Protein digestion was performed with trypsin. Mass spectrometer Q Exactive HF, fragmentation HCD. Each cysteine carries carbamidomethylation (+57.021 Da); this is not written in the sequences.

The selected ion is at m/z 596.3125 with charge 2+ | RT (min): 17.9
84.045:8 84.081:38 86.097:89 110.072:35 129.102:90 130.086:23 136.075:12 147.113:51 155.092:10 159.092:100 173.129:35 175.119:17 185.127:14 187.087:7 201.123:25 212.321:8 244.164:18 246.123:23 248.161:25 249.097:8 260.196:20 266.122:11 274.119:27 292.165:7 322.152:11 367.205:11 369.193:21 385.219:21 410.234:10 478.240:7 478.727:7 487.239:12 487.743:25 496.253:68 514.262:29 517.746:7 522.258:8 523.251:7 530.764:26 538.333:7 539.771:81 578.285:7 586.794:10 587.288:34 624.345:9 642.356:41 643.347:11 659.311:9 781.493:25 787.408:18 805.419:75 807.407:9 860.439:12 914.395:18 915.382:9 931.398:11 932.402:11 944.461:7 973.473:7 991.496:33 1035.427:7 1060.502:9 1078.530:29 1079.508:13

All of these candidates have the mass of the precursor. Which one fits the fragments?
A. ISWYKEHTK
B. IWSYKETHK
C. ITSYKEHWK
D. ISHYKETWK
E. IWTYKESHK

Answer: A (ISWYKEHTK). Per candidate, the matched b and y ions number 13 for A, 9 for B, 4 for C, 7 for D and 4 for E.

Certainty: 99%
Peak identities: immonium W (159.092); y1-H2O (129.102); immonium L/I (86.097); y8++ (539.771); y6 (805.419); y7++ (496.253); y1 (147.113); y5 (642.356); immonium K-NH3 (84.081); immonium H (110.072); a2 (173.129); y7 (991.496); y4 (514.262); y8 (1078.530); int(SW) (274.119); y8-H2O++ (530.764); y2 (248.161); b2 (201.123); y7-NH3++ (487.743); y1-NH3 (130.086); int(SW-CO) (246.123); y3 (385.219); b3-H2O (369.193); y6-H2O (787.408); immonium Y (136.075); y3-H2O (367.205); b6 (807.407); y5-H2O (624.345); immonium E-H2O (84.045); b7 (944.461); int(YK) (292.165)